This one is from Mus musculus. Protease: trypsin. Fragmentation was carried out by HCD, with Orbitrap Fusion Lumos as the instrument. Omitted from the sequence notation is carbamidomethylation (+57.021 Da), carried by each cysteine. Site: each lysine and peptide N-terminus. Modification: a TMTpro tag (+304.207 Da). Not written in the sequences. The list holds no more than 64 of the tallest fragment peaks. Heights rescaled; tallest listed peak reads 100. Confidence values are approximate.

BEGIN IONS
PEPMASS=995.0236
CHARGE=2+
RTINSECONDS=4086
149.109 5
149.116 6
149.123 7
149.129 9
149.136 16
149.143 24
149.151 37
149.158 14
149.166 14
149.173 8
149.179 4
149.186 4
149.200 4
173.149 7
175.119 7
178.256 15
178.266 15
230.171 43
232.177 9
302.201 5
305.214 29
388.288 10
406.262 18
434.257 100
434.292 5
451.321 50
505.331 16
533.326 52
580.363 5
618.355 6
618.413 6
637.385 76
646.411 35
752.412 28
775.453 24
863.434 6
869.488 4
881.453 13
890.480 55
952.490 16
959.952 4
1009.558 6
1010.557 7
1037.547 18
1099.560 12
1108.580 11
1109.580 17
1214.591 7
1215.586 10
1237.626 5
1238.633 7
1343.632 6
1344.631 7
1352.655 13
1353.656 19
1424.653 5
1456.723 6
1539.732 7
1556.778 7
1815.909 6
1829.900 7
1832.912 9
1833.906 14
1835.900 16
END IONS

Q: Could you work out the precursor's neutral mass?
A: 1988.033 Da, obtained as 2 × (m/z − 1.00728).

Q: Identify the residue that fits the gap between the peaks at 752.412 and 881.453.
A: The difference is 129.041, which corresponds to glutamate (E), residue mass 129.043.

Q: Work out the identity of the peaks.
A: 451.321: y1, 580.363: y2, 637.385: y3, 752.412: y4, 881.453: y5, 952.490: y6, 1099.560: y7, 1214.591: y8, 1343.632: y9, 1456.723: y10, 434.257: b1, 533.326: b2, 646.411: b3, 775.453: b4, 890.480: b5, 1037.547: b6, 1108.580: b7, 1237.626: b8, 1352.655: b9, 434.292: y1-NH3, 406.262: a1, 505.331: a2, 618.413: a3, 1009.558: a6, 305.214: cleaved tag, 1010.557: a6 iso1, 1238.633: b8 iso1, 1344.631: y9 iso1, 1353.656: b9 iso1

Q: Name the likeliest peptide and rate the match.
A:
1. EVLEDFAEDGEK (prob. 99%)